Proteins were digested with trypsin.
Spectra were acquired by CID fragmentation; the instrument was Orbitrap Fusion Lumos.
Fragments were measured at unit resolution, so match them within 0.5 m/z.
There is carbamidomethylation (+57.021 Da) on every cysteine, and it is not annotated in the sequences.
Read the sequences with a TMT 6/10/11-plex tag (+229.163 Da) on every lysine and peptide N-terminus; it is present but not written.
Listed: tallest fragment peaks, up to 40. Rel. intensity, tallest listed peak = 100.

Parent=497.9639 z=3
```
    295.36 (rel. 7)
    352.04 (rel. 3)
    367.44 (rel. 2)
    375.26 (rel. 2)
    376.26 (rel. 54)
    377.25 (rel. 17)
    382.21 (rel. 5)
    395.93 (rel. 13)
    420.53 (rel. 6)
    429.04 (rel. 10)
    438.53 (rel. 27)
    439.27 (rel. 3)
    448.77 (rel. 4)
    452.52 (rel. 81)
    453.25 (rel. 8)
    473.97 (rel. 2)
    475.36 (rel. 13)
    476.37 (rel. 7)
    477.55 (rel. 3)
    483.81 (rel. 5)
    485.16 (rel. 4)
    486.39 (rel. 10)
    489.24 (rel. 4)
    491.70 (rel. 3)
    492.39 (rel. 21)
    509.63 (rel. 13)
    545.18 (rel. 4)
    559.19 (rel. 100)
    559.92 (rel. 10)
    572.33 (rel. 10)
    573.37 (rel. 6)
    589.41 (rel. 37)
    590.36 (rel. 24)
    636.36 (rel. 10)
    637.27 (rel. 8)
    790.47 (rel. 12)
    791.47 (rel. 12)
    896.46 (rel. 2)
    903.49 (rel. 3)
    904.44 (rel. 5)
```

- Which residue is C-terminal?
  K, lysine.

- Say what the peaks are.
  {"y1 +K": 376.26, "y2 +V": 475.36, "y3 +N": 589.41, "y3²⁺": 295.36, "y6²⁺ +PGI": 429.04, "b3 +FVC": 636.36, "b4²⁺ +P": 367.44, "b5 +G": 790.47, "b5²⁺": 395.93, "b6 +I": 903.49, "b6²⁺": 452.52, "b7²⁺ +N": 509.63, "b8²⁺ +V": 559.19, "y3-NH3": 572.33}

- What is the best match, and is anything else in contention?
  #1 FVCPGINVK, confident

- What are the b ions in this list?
  b3, b4, b5, b6, b7 and b8.